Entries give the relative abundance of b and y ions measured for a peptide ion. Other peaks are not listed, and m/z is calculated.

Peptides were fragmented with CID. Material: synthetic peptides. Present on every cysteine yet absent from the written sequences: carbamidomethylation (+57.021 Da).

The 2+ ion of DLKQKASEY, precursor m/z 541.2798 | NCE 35
182.081	70	y1
229.118	40	b2
311.124	20	y2
357.213	20	b3
398.156	50	y3
427.224	450	y7^2
450.743	210	b8^2
469.193	30	y4
483.766	999	y8^2
485.272	70	b4
597.288	120	y5
613.367	40	b5
684.404	60	b6
725.346	250	y6
771.436	40	b7
853.441	120	y7
900.479	100	b8

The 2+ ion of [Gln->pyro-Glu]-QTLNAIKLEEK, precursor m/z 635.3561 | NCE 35
276.155	200	y2
326.171	20	b3
405.198	60	y3
415.753	20	y7^2
440.214	180	b4
472.774	110	y8^2
511.251	999	b5
518.282	320	y4
529.316	80	y9^2
579.840	90	y10^2
624.335	110	b6
646.377	430	y5
759.461	380	y6
830.498	240	y7
865.514	100	b8
944.541	80	y8
994.557	370	b9
1123.599	80	b10

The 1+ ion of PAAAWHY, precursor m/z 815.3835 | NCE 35
240.134	30	b3
311.171	70	b4
319.140	230	y2
497.251	220	b5
505.219	170	y3
576.257	60	y4
634.310	999	b6
647.294	110	y5
718.331	20	y6

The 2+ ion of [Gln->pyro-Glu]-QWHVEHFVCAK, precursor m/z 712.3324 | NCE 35
218.150	30	y2
312.662	10	y5^2
378.181	280	y3
400.677	20	b6^2
435.178	819	b3
474.212	90	b7^2
477.249	210	y4
495.247	20	y8^2
523.746	110	b8^2
534.246	420	b4
563.777	490	y9^2
603.761	160	b9^2
624.317	360	y5
639.280	80	b10^2
656.816	20	y10^2
663.289	480	b5
761.376	639	y6
800.347	290	b6
890.419	999	y7
947.416	280	b7
989.487	480	y8
1046.484	410	b8
1126.546	20	y9
1206.515	120	b9
1277.552	180	b10

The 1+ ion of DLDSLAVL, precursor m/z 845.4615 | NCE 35
502.324	10	y5
544.261	40	b5
615.298	300	b6
714.367	999	b7

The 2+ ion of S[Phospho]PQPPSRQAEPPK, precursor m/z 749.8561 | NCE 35
244.166	20	y2
341.218	200	y3
393.117	30	b3
490.170	10	b4
553.801	420	y10^2
617.831	260	y11^2
628.277	20	b11^2
666.357	999	y12^2
669.357	10	y6
1009.543	10	y9
1106.595	300	y10
1158.494	150	b10

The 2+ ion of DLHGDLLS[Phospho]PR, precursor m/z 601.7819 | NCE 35
229.118	10	b2
272.172	120	y2
326.158	30	b6^2
366.177	50	b3
423.199	20	b4
439.170	160	y3
487.726	190	y8^2
514.726	20	b9^2
538.226	40	b5
544.268	130	y9^2
552.254	999	y4
651.310	20	b6
665.338	20	y5
764.394	20	b7
780.365	20	y6
837.387	70	y7
931.392	10	b8

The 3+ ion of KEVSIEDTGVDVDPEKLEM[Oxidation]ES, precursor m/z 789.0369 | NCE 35
235.092	30	y2
258.145	10	b2
343.690	10	b6^2
357.213	30	b3
382.128	140	y3
401.203	30	b7^2
444.245	90	b4
480.238	40	b9^2
489.726	270	y8^2
511.170	60	y4
529.772	50	b10^2
547.240	50	y9^2
557.329	80	b5
587.285	180	b11^2
624.255	90	y5
636.820	140	b12^2
654.287	80	y11^2
686.372	110	b6
694.333	639	b13^2
703.821	50	y12^2
732.332	90	y13^2
742.859	40	b14^2
752.349	150	y6
801.399	60	b7
807.381	60	b15^2
840.369	30	y15^2
871.428	150	b16^2
881.392	30	y7
902.447	50	b8
904.891	30	y16^2
927.970	420	b17^2
959.468	60	b9
961.433	110	y17^2
978.445	699	y8
992.492	999	b18^2
1004.949	30	y18^2
1054.483	40	y19^2
1058.536	160	b10
1066.009	939	b19^2
1093.472	390	y9
1119.004	30	y20^2
1130.531	130	b20^2
1173.563	90	b11
1192.540	60	y10
1272.632	60	b12
1307.567	70	y11
1387.659	130	b13

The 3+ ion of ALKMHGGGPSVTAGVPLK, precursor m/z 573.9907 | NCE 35
185.128	60	b2
228.663	10	y4^2
257.173	10	y5^2
260.197	40	y2
291.165	30	b5^2
313.223	30	b3
319.676	20	b6^2
343.216	80	y7^2
348.187	30	b7^2
357.250	410	y3
376.697	80	b8^2
392.750	20	y8^2
425.224	60	b9^2
436.266	30	y9^2
444.264	80	b4
456.318	90	y4
468.740	160	b10^2
484.792	170	y10^2
513.340	599	y5
518.274	619	b11^2
541.814	110	y12^2
581.323	110	b5
584.377	360	y6
604.316	230	b13^2
632.827	120	b14^2
638.344	110	b6
682.361	360	b15^2
685.424	999	y7
695.366	60	b7
704.374	190	y15^2
730.888	80	b16^2
752.387	260	b8
768.422	589	y16^2
784.493	180	y8
787.430	180	b17^2
824.964	30	y17^2
849.440	30	b9
871.525	80	y9
936.472	30	b10
968.578	30	y10
1025.599	20	y11
1035.540	90	b11
1082.620	20	y12
1139.642	30	y13

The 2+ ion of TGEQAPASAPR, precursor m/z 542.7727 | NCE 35
175.119	10	y1
272.172	130	y2
288.119	100	b3
299.669	20	y6^2
343.209	90	y3
399.217	30	y8^2
416.178	120	b4
430.241	60	y4
463.738	40	y9^2
487.215	480	b5
492.249	20	y10^2
501.278	20	y5
584.267	20	b6
598.331	999	y6
655.305	30	b7
669.368	300	y7
742.337	50	b8
797.426	140	y8
813.374	80	b9